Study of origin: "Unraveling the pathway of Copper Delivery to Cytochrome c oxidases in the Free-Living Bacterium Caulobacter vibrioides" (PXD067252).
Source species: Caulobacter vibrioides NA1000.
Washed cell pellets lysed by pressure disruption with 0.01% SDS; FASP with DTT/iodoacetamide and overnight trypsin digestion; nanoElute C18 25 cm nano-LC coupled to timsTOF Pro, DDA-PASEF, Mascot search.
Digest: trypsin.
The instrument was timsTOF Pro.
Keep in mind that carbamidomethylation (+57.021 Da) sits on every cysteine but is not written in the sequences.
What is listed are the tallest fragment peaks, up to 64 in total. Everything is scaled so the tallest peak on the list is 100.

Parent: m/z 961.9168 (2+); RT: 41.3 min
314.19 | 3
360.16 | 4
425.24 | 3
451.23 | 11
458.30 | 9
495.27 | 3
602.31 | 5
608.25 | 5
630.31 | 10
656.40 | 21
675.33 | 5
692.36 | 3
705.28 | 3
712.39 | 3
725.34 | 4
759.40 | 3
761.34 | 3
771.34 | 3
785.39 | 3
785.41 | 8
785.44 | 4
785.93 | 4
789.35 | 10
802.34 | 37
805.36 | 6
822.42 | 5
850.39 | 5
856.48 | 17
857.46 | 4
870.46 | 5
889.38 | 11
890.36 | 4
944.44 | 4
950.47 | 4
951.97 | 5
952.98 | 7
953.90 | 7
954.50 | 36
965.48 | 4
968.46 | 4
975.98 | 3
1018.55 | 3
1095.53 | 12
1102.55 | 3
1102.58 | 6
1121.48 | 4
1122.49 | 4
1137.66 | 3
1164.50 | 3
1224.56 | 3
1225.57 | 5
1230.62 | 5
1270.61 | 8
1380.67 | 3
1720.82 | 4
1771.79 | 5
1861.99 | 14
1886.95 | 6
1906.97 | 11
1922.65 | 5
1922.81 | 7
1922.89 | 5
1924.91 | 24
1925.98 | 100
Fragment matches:
802.34	y7+
889.38	y8+
630.31	b5+
1122.49	b9+ M+1
1121.48	b9+
761.34	b6+
705.28	y6+
Interpretation: LAQMWMSWSPPGDCEK
Probability correct: 90%
Molecular formula: C84H123N21O25S3; Precursor error: +1.5 ppm; Share of listed intensity explained: 13%; From protein: Uncharacterized protein (CCNA_02219, A0A0H3C9A3); Observed mass: 1921.819 Da; Residues whose order the peaks leave open: L1-W5, S7-W8, P11-K16